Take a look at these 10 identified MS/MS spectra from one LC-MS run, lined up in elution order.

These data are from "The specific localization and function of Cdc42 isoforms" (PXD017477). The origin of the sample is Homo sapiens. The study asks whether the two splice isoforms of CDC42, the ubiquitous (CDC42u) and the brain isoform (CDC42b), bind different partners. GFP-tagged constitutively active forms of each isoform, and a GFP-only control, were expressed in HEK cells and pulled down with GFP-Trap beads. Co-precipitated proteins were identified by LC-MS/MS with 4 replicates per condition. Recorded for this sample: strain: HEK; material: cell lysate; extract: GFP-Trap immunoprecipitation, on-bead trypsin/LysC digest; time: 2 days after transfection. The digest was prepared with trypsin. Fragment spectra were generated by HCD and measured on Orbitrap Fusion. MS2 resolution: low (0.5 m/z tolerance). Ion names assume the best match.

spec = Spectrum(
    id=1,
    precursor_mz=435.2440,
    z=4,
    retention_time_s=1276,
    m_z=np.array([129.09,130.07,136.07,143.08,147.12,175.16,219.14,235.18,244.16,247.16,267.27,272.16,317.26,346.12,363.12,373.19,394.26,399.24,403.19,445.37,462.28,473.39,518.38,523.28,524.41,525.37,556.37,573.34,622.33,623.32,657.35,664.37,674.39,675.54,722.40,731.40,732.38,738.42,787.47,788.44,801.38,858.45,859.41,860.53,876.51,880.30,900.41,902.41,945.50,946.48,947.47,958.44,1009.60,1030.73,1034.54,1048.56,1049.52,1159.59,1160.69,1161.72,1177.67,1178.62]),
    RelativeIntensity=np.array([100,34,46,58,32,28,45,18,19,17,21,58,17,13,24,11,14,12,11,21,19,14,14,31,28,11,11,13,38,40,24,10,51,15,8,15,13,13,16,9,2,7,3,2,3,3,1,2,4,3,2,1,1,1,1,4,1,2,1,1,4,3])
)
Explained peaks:
147.12	y1 +K
317.26	y3 +GL
445.37	y4 +K
573.34	y5 +Q
674.39	y6 +T
787.47	y7 +L
394.26	y7++
858.45	y8 +A
945.50	y9 +S
473.39	y9++
1048.56	y10 +C
1177.67	y11 +E
523.28	y14+++ +KYV
462.28	b4
880.30	b8
129.09	y1-H2O
657.35	y6-NH3
1159.59	y11-H2O
143.08	a2
556.37	y5-NH3 or y15+++
136.07	imm Y
675.54	y6 isotope
788.44	y7 isotope
859.41	y8 isotope
946.48	y9 isotope
1049.52	y10 isotope
1160.69	y11-H2O isotope
1178.62	y11 isotope
ID: AVKYVECSALTQKGLK (90%)

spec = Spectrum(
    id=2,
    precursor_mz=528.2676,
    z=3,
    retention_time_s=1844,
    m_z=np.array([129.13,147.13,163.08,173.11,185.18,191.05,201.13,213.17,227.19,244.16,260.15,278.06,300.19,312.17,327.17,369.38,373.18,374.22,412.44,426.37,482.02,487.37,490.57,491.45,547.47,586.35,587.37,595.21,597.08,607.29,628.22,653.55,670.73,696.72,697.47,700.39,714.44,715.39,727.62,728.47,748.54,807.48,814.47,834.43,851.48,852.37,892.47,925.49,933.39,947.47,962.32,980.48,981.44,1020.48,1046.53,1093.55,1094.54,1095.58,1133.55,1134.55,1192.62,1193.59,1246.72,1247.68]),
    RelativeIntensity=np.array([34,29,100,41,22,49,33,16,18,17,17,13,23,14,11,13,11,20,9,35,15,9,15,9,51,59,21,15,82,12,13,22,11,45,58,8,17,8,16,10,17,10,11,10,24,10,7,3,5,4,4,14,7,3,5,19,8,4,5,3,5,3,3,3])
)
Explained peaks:
147.13	y1 +K
260.15	y2 +I
374.22	y3 +N
586.35	y5 +PD
714.44	y6 +Q
851.48	y7 +H
426.37	y7++
980.48	y8 +E
1093.55	y9 +L
547.47	y9++
1192.62	y10 +V
597.08	y10++
696.72	y12++ +SL
748.54	y13++ +C
191.05	b2 +SC
278.06	b3 +S
129.13	y1-H2O
834.43	y7-NH3
173.11	b2-H2O
373.18	b4-H2O
163.08	a2
653.55	y11++ or b12-H2O++
587.37	y5 isotope
715.39	y6 isotope
852.37	y7 isotope
981.44	y8 isotope
1193.59	y10 isotope
ID: SCSLVLEHQPDNIK (90%)

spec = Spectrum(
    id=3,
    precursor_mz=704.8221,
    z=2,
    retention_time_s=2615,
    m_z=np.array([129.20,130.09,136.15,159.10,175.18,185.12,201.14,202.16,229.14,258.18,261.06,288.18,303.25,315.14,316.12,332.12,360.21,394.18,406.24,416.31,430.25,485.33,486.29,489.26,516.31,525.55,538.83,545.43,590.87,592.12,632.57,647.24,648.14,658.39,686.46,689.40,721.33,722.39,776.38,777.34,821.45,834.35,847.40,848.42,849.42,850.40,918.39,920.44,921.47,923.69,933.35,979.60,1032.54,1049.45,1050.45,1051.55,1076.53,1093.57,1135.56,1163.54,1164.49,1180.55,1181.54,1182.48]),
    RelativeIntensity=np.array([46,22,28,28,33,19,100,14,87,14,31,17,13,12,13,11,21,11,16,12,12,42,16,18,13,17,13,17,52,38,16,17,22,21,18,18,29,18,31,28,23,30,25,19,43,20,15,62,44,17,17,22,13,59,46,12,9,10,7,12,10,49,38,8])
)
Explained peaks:
303.25	y2 +RK
406.24	y3 +C
592.12	y4 +W
721.33	y5 +E
849.42	y6 +Q
920.44	y7 +A
1049.45	y8 +E
1180.55	y9 +M
590.87	y9++
647.24	y10++ +L
229.14	b2 +DL
360.21	b3 +M
489.26	b4 +E
1163.54	y9-NH3
201.14	a2
332.12	a3
159.10	imm W
722.39	y5 isotope
850.40	y6 isotope
921.47	y7 isotope
1050.45	y8 isotope
1164.49	y9-NH3 isotope
1181.54	y9 isotope
ID: DLMEAQEWCRK (90%)

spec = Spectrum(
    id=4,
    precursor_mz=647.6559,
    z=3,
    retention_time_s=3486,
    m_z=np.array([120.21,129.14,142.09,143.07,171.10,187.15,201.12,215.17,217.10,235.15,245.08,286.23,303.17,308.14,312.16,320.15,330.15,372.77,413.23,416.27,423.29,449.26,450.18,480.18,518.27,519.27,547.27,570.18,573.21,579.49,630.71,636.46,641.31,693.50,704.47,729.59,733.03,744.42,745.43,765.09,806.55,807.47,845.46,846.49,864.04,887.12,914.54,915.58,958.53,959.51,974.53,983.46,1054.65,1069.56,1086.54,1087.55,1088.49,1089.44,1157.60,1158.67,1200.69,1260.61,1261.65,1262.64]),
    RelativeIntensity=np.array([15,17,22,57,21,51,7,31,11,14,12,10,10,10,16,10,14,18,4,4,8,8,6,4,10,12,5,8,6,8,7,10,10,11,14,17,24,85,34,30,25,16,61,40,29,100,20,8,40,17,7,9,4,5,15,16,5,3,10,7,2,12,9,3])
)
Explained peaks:
303.17	y2 +KR
518.27	y4 +QS
744.42	y6 +PE
372.77	y6++
845.46	y7 +T
423.29	y7++
958.53	y8 +I
320.15	y8+++
1086.54	y9 +Q
1157.60	y10 +A
579.49	y10++
1260.61	y11 +C
630.71	y11++
704.47	y12++ +F
733.03	y13++ +G
806.55	y14++ +F
864.04	y15++ +D
914.54	y16++ +T
215.17	b2 +LT
330.15	b3 +D
983.46	b9
286.23	y2-NH3
1069.56	y9-NH3
312.16	b3-H2O
187.15	a2
449.26	a4
120.21	imm F
745.43	y6 isotope
846.49	y7 isotope
959.51	y8 isotope
1158.67	y10 isotope
1261.65	y11 isotope
ID: LTDFGFCAQITPEQSKR (90%)

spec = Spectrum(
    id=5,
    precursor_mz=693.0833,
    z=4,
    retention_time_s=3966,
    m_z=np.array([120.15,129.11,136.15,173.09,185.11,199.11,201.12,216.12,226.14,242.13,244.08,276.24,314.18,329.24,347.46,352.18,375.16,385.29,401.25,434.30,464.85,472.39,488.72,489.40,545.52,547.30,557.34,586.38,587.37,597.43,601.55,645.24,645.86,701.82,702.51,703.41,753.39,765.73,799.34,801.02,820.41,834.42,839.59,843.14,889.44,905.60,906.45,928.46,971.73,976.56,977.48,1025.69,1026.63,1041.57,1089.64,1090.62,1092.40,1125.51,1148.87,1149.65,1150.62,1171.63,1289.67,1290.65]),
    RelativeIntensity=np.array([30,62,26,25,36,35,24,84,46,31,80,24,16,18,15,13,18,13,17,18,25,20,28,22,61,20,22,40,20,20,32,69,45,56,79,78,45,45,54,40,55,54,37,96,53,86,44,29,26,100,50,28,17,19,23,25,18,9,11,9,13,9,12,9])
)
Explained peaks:
703.41	y6
834.42	y7 +M
905.60	y8 +A
976.56	y9 +A
488.72	y9++
1089.64	y10 +L
545.52	y10++
1289.67	y12 +SL
645.24	y12++
701.82	y13++ +L
765.73	y14++ +Q
839.59	y15++ +F
1025.69	y18++ +EDQ
799.34	y21+++ +NCK
843.14	y22+++ +M
244.08	b2 +NE
375.16	b3 +M
1092.40	b9
129.11	y1-H2O
226.14	b2-H2O
216.12	a2
120.15	imm F
906.45	y8 isotope
977.48	y9 isotope
1290.65	y12 isotope
ID: NEMNCKEDQFQLSLLAAMGNTQRK (90%)

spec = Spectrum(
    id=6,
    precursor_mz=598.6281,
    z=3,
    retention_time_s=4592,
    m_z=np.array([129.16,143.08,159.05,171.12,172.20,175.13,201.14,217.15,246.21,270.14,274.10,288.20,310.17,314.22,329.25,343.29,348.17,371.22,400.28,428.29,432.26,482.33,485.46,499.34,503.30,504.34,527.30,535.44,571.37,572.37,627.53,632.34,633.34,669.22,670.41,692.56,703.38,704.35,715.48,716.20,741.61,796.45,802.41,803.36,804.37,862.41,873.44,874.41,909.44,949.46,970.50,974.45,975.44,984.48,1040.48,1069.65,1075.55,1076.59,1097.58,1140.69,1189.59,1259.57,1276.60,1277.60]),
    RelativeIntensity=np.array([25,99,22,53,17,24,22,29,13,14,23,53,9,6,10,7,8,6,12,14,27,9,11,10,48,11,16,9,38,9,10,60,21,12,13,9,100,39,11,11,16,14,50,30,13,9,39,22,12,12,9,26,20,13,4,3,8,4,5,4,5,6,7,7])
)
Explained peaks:
175.13	y1 +R
246.21	y2 +A
432.26	y3 +W
503.30	y4 +A
632.34	y5 +E
703.38	y6 +A
802.41	y7 +V
873.44	y8 +A
1075.55	y10 +TT
1189.59	y11 +N
1276.60	y12 +S
862.41	y16++
171.12	b2 +AV
274.10	b3 +C
428.29	y8-H2O++
1259.57	y12-NH3
143.08	a2
974.45	y9 or b10-H2O
159.05	imm W
504.34	y4 isotope
633.34	y5 isotope
704.35	y6 isotope
803.36	y7 isotope
874.41	y8 isotope
1076.59	y10 isotope
1277.60	y12 isotope
ID: AVCMLSNTTAVAEAWAR (90%)

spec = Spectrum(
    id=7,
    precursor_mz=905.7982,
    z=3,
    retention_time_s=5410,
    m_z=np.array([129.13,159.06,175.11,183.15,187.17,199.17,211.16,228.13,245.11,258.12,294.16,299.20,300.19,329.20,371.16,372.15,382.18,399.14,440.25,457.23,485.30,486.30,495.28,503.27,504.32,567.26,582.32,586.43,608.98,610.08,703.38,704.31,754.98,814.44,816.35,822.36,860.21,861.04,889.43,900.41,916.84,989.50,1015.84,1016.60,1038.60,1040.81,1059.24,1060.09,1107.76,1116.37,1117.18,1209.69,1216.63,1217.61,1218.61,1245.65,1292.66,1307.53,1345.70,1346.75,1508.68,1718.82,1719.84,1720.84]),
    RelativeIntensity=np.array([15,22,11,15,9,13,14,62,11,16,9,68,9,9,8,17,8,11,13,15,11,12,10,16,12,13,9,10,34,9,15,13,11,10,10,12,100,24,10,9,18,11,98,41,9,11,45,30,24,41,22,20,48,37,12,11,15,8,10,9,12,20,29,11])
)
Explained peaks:
175.11	y1 +R
183.15	y3++ +SC
1216.63	y11
608.98	y11++
1345.70	y12 +E
1508.68	y13 +Y
754.98	y13++
1718.82	y15 +PI
860.21	y15++
916.84	y16++ +L
1015.84	y18++ +PT
1059.24	y19++ +S
1116.37	y20++ +N
228.13	b2 +IN
299.20	b3 +A
485.30	b4 +W
1292.66	y23-H2O++
211.16	b2-NH3
582.32	b5-NH3
457.23	a4
159.06	imm W
1217.61	y11 isotope
1346.75	y12 isotope
ID: INAWNSPTLPIYEPGLKEVVESCR (90%)

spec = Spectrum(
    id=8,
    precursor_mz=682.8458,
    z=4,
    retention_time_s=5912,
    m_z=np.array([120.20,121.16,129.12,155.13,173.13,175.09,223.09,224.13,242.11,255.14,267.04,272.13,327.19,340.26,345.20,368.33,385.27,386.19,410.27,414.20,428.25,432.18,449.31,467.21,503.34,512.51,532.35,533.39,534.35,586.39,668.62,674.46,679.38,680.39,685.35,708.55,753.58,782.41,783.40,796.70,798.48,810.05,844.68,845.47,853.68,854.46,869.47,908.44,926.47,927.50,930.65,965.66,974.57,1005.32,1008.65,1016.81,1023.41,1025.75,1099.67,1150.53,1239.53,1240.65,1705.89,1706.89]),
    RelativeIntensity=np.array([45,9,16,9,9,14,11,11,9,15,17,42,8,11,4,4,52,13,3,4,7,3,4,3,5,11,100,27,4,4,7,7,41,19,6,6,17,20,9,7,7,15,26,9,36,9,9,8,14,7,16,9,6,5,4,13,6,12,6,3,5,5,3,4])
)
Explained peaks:
175.09	y1 +R
272.13	y2 +P
385.27	y3 +L
532.35	y4 +F
679.38	y5 +F
340.26	y5++
782.41	y6 +C
869.47	y7 +S
926.47	y8 +G
1023.41	y9 +P
512.51	y9++
428.25	b4
685.35	b6 +QE
798.48	b7 +L
1239.53	b10 +FFF
753.58	b12++ +HE
1705.89	b14 +LS
930.65	b16++ +PG
1025.75	b18++ +SC
255.14	y2-NH3
368.33	y3-NH3
908.44	y8-H2O
410.27	b4-H2O
844.68	b14-H2O++
810.05	b13++ or y14-H2O++
853.68	b14++ or y21+++
1016.81	b18-H2O++ or b18-NH3++
120.20	imm F
386.19	y3 isotope
533.39	y4 isotope
680.39	y5 isotope
783.40	y6 isotope
1240.65	b10 isotope
1706.89	b14 isotope
ID: IGKEQELFFFHELSPGSCFFLPR (90%)

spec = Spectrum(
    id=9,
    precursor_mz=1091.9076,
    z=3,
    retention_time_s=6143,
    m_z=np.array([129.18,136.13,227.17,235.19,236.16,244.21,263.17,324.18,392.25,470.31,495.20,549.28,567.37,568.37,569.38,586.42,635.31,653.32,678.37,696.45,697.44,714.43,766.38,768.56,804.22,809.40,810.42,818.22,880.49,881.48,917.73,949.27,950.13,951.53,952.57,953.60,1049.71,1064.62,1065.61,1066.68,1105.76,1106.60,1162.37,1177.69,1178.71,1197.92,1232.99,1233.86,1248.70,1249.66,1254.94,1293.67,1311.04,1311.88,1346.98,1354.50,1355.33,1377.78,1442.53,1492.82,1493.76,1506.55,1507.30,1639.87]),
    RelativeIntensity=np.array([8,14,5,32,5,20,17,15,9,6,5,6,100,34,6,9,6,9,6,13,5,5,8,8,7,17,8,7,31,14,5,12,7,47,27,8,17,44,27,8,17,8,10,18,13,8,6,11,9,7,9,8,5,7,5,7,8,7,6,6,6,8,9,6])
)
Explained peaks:
244.21	y2 +PK
470.31	y4 +PE
567.37	y5 +P
696.45	y6 +E
809.40	y7 +L
880.49	y8 +A
951.53	y9 +A
1064.62	y10 +L
1177.69	y11 +I
1248.70	y12 +A
1377.78	y13 +E
1492.82	y14 +D
1639.87	y15 +F
1254.94	y23++
1346.98	y25++ +AL
1506.55	y28++ +ECS
263.17	b2 +YV
392.25	b3 +E
495.20	b4 +C
653.32	b6 +SA
766.38	b7 +L
1293.67	b12
768.56	b14++ +KN
818.22	b15++ +V
949.27	b17++ +FD
1105.76	b20++ +EAI
1162.37	b21++ +L
1197.92	b22++ +A
1354.50	b25++ +ALE
129.18	y1-H2O
227.17	y2-NH3
549.28	y5-H2O
678.37	y6-H2O
635.31	b6-H2O
235.19	a2
136.13	imm Y
568.37	y5 isotope
697.44	y6 isotope
810.42	y7 isotope
881.48	y8 isotope
952.57	y9 isotope
1065.61	y10 isotope
1178.71	y11 isotope
1249.66	y12 isotope
1493.76	y14 isotope
ID: YVECSALTQKGLKNVFDEAILAALEPPEPK (90%)

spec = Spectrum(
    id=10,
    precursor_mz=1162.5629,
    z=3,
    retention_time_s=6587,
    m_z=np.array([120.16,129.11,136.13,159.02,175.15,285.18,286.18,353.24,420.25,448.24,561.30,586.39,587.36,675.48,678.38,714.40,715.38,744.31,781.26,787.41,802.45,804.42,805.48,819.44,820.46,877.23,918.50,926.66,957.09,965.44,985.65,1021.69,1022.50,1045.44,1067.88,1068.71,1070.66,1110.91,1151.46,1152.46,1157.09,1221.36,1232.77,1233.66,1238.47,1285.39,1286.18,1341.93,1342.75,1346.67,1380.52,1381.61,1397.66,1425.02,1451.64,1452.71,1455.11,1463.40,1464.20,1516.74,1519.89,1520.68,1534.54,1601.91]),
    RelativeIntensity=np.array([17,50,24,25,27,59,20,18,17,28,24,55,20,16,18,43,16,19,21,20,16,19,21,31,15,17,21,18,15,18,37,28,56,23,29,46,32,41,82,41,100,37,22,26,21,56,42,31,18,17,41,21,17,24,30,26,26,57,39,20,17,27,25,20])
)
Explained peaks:
175.15	y1 +R
420.25	y3 +NM
678.38	y5 +EE
781.26	y6 +C
965.44	y8 +AL
1022.50	y9 +G
1151.46	y10 +E
1380.52	y12 +TK
1451.64	y13 +A
819.44	y14++ +W
957.09	y16++ +FQ
985.65	y17++ +G
1070.66	y19++ +VA
1221.36	y22++ +DSV
1285.39	y23++ +K
1341.93	y24++ +I
1463.40	y26++ +NE
1519.89	y27++ +L
1067.88	y28+++ +Y
1110.91	y29+++ +Q
285.18	b3 +GVQ
448.24	b4 +Y
561.30	b5 +L
804.42	b7 +NE
1346.67	b12
1516.74	b14 +VA
1232.77	b22++
129.11	a2
787.41	b15++ or b7-NH3
1397.66	y25-NH3++ or y25-H2O++
120.16	imm F
136.13	imm Y
159.02	imm W
1152.46	y10 isotope
1381.61	y12 isotope
1452.71	y13 isotope
ID: GVQYLNEIKDSVVAGFQWATKEGALCEENMR (90%)